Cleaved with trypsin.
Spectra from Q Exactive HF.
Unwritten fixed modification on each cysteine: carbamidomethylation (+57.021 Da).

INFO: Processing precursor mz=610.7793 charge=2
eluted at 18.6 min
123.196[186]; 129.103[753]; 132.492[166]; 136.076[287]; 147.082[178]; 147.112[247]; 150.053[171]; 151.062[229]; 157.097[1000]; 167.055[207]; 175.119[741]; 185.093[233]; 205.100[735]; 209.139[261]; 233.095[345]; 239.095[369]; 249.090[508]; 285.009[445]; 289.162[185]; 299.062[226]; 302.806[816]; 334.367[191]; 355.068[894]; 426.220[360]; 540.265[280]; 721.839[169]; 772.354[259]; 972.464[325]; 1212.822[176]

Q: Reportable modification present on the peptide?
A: Yes, it bears oxidation on M2.

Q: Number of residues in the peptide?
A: 11 residues in total.

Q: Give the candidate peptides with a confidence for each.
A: TM[+15.9949]LSTMNHGGR
Match confidence: almost certain

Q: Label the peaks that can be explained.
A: [(175.12, "y1"), (289.16, "y3"), (426.22, "y4"), (540.27, "y5"), (772.35, "y7"), (972.46, "y9"), (249.09, "b2"), (185.09, "b2-CH4SO")]

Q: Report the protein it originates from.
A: L-threonine 3-dehydrogenase (tdh, B4F134, Proteus mirabilis), residues 248 to 258.

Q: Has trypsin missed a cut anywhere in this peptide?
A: Missed cleavages: none.